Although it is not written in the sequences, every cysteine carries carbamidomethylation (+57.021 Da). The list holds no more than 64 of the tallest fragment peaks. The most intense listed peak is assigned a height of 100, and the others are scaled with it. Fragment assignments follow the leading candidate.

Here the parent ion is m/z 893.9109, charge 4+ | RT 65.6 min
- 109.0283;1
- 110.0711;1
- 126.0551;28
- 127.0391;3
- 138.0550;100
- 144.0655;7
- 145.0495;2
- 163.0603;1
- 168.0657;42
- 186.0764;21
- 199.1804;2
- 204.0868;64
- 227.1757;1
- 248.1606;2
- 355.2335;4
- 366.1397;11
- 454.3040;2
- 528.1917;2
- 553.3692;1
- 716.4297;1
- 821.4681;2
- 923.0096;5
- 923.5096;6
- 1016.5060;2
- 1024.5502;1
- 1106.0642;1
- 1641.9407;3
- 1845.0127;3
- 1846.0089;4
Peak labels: 110.0711 Imm-H, 138.0550 HexNAc fragment, 144.0655 HexNAc fragment, 168.0657 HexNAc-2H2O, 186.0764 HexNAc-H2O, 199.1804 a2, 204.0868 HexNAc, 227.1757 b2, 248.1606 y2, 355.2335 b3, 366.1397 HexHexNAc, 454.3040 b4, 528.1917 Hex2HexNAc, 553.3692 b5, 716.4297 b6, 821.4681 Y0++, 923.0096 Y1++, 923.5096 Y1++ iso1, 1024.5502 Y2++, 1641.9407 Y0, 1845.0127 Y1, 1846.0089 Y1 iso1
Putative IDs:
1. LLQVVYLHSNNITK with an N-glycan of about 1931 Da, composition not settled (0.90)
Observed mass: 3571.614 Da

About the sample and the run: Organism(s): Mus musculus. Sample details: material: pancreas. Proteins were subjected to digestion with trypsin. The spectra were recorded on LTQ Orbitrap Velos.